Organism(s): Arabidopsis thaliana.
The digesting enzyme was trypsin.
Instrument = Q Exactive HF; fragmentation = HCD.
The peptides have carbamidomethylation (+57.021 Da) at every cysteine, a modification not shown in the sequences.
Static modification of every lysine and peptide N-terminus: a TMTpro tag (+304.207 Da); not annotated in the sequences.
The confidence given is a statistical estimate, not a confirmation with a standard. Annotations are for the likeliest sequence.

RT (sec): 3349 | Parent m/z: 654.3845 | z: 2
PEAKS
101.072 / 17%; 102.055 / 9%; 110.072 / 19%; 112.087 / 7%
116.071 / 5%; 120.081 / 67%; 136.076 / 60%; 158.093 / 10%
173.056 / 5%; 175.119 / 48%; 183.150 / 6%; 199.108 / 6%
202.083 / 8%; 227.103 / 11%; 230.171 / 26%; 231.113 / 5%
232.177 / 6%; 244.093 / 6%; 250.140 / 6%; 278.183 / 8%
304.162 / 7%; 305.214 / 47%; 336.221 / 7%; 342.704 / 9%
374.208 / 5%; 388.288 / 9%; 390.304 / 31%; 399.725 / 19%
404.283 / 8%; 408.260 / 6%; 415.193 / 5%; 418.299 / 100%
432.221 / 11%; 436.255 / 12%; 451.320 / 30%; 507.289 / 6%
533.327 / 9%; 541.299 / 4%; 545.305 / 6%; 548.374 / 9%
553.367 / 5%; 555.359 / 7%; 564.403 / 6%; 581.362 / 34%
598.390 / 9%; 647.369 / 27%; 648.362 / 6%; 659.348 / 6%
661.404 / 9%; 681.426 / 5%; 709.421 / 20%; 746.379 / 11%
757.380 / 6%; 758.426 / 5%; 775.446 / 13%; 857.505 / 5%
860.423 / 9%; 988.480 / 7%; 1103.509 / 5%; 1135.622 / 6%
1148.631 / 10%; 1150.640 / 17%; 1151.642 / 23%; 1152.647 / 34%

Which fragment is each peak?
175.119 [y1 +R], 661.404 [y5], 775.446 [y6 +N], 404.283 [b1 +V], 533.327 [b2 +E], 647.369 [b3 +N], 857.505 [b5 +PI], 158.093 [y1-17], 758.426 [y6-17], 374.208 [int(PIY)], 102.055 [immonium E], 112.087 [immonium R-17], 136.076 [immonium Y], 305.214 [tag ion]

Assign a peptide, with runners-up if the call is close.
VENPIYLR (99%)

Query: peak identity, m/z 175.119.
Ion y1 is the peak at m/z 175.119: the last residue (R), charge 1+.